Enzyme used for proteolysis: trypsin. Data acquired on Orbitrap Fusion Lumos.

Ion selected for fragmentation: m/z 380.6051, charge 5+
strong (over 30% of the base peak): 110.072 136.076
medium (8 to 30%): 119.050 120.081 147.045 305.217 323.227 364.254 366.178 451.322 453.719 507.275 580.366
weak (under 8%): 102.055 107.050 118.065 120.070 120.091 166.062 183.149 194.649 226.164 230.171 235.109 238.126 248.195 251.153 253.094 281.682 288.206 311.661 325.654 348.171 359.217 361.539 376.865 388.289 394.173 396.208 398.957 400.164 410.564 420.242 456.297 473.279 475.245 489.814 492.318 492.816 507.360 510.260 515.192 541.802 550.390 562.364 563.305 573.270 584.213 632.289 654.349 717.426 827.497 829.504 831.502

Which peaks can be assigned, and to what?
y1 +K[+304.2071] 451.322
y1++ 226.164
y2 +E 580.366
y3 +H 717.426
y3++ 359.217
y5++ +DL 473.279
y6++ +H 541.802
y6+++ 361.539
y7+++ +F 410.564
y2-H2O++ 281.682
LH internal 251.153
HD internal 253.094
HDL internal 366.178
DFH internal 400.164
DFHD internal 515.192
imm. E 102.055
imm. H 110.072
imm. F 120.081
imm. Y 136.076
intact tag 305.217

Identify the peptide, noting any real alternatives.
[+304.2071]-YSDFHDLHEK[+304.2071]
Match confidence: secure
Alternatives: none in contention

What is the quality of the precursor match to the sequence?
We calculate m/z 380.6037, so the error is +3.8 ppm.

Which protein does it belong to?
Nischarin (Nisch, Q80TM9), residues 51 to 60.

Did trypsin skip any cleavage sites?
None were missed.

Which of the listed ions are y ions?
y1, y2, y3, y5, y6 and y7.